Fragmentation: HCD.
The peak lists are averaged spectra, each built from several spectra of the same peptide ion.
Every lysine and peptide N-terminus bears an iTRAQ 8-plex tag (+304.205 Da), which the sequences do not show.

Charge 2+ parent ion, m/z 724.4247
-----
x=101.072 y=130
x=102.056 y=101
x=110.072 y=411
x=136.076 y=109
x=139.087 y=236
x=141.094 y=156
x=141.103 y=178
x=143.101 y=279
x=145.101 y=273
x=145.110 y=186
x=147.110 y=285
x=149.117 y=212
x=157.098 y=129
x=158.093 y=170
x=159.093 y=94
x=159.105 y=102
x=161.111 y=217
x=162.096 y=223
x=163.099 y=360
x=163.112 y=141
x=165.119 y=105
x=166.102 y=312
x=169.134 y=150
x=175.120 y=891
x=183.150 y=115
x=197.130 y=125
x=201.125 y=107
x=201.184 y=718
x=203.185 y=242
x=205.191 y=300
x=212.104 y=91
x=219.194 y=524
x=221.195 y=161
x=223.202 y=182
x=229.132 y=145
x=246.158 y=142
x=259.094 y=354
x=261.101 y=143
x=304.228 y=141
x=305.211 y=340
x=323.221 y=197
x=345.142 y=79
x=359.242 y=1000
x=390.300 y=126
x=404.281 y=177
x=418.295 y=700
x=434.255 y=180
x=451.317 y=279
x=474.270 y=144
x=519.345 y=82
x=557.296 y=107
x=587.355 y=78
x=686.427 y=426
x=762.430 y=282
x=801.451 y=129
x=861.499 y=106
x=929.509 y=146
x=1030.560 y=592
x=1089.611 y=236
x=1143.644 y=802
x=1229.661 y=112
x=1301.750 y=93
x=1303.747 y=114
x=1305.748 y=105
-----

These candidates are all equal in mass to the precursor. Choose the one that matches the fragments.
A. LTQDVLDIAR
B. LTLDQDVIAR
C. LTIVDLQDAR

Answer: A

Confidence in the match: almost certain, 99%
Peak labels: {"359.24": "y(3)", "175.12": "y(1)", "418.30": "b(1)", "1030.56": "y(9)", "686.43": "y(6)", "305.21": "tag ion", "762.43": "b(4)", "1089.61": "b(7)", "158.09": "y(1)-17", "929.51": "y(8)", "229.13": "y(2)-17", "474.27": "y(4)", "246.16": "y(2)", "101.07": "imm. Q", "801.45": "y(7)", "390.30": "a(1)", "861.50": "b(5)", "519.35": "b(2)", "345.14": "int. TQD", "587.36": "y(5)"}